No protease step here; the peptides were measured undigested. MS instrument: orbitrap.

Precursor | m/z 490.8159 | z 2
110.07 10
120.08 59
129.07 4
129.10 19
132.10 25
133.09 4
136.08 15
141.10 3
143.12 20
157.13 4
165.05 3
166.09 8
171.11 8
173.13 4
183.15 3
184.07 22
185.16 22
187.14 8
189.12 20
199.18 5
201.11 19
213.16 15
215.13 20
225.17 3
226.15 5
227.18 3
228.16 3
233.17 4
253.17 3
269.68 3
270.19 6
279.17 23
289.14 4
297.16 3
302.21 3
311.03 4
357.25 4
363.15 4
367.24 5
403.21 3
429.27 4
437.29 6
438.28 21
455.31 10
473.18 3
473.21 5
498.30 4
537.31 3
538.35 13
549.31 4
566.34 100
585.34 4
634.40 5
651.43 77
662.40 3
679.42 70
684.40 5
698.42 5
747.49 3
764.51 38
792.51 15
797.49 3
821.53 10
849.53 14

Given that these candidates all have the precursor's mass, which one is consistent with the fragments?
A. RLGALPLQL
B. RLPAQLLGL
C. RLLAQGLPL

Result: B, RLPAQLLGL.

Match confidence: very high, 99%
What each peak is: y1 at 132.10 | y2-18 at 171.11 | y2 at 189.12 | b2-17 at 253.17 | b2 at 270.19 | int(PAQ) at 297.16 | y3 at 302.21 | b3 at 367.24 | b4 at 438.28 | a5 at 538.35 | b5-17 at 549.31 | b5 at 566.34 | a6 at 651.43 | b6-17 at 662.40 | b6 at 679.42 | a7 at 764.51 | b7 at 792.51 | a8 at 821.53 | b8 at 849.53